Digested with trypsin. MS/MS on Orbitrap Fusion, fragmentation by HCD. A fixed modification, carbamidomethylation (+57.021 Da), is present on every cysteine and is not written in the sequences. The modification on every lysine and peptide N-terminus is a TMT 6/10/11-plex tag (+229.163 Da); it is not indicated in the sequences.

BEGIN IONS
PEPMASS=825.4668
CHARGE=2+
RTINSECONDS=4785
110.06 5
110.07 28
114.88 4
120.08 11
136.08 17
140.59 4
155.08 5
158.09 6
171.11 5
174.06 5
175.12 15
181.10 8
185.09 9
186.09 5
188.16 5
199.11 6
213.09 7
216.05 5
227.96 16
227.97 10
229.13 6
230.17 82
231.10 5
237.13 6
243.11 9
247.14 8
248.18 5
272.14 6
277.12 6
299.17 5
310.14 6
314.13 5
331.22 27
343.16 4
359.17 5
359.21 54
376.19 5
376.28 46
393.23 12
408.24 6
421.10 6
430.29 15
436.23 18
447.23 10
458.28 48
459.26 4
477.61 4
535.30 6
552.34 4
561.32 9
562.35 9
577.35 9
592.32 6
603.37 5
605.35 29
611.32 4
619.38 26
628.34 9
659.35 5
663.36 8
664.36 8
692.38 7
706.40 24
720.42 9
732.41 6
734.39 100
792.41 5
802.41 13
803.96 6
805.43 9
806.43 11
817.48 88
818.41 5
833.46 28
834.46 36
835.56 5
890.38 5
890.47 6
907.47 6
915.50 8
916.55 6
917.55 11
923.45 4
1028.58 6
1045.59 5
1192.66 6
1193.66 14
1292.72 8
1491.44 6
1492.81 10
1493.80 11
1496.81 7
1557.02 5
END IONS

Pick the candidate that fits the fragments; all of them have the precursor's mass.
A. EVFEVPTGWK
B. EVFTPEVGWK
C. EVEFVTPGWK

Option A.

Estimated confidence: 99%
Peak identities: b(4) = 734.39 | y(5) = 817.48 | intact tag = 230.17 | b(1) = 359.21 | b(2) = 458.28 | y(1) = 376.28 | b(3) = 605.35 | b(5) = 833.46 | a(1) = 331.22 | y(3) = 619.38 | a(4) = 706.40 | a(2) = 430.29 | imm F = 120.08 | y(4) = 720.42 | a(3) = 577.35 | y(2) = 562.35 | int(PT-H2O) = 181.10 | int(VF) = 247.14 | y(6) = 916.55 | int(FE) = 277.12 | y(8) = 1192.66 | int(PT) = 199.11 | y(7) = 1045.59 | int(PT-CO) = 171.11